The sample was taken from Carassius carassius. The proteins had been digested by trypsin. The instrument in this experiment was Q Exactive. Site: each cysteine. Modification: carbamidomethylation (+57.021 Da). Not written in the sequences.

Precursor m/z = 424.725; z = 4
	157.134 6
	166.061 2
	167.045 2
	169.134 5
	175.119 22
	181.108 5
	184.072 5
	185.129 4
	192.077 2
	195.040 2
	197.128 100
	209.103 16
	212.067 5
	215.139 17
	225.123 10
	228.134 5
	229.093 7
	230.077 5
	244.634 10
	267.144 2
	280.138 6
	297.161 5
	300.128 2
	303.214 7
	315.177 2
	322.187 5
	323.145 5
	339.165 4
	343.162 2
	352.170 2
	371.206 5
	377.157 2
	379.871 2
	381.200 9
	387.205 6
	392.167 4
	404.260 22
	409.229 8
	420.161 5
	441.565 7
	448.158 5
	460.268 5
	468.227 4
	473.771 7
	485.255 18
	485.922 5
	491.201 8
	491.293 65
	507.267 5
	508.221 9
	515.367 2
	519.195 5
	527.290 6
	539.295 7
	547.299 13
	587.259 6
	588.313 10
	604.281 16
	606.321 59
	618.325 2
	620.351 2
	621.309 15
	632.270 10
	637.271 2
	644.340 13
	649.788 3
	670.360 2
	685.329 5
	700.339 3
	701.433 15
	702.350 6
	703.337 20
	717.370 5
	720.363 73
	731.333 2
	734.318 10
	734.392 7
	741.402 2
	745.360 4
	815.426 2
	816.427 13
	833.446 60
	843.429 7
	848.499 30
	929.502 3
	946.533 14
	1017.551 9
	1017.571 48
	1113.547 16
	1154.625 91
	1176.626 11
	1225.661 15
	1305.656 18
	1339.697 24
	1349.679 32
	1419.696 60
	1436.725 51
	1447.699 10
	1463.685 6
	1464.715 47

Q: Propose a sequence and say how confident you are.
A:
* EINNAHAILNDSTKR (near certain, 99%)

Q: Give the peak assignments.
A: 175.119 -> y1; 303.214 -> y2; 404.260 -> y3; 491.293 -> y4; 606.321 -> y5; 720.363 -> y6; 833.446 -> y7; 946.533 -> y8; 473.771 -> y8++; 1017.571 -> y9; 1154.625 -> y10; 1225.661 -> y11; 409.229 -> y11+++; 1339.697 -> y12; 670.360 -> y12++; 485.255 -> y13+++; 588.313 -> y5-H2O; 702.350 -> y6-H2O; 703.337 -> y6-NH3; 352.170 -> y6-NH3++; 816.427 -> y7-NH3; 929.502 -> y8-NH3; 1436.725 -> y13-NH3; 225.123 -> b2-H2O; 339.165 -> b3-H2O; 215.139 -> a2; 157.134 -> internal AI-CO; 181.108 -> internal AH-CO; 185.129 -> internal AI; 209.103 -> internal AH; 228.134 -> internal IN; 229.093 -> internal NN; 230.077 -> internal ND; 280.138 -> internal AHA; 300.128 -> internal NNA; 322.187 -> internal HAI; 323.145 -> internal NAH; 343.162 -> internal LND

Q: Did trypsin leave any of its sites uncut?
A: 1 (after K14).

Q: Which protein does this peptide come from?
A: DnaJ homolog subfamily C member 5 (LOC113076448, A0A6P6N773, Carassius auratus), residues 60 to 74.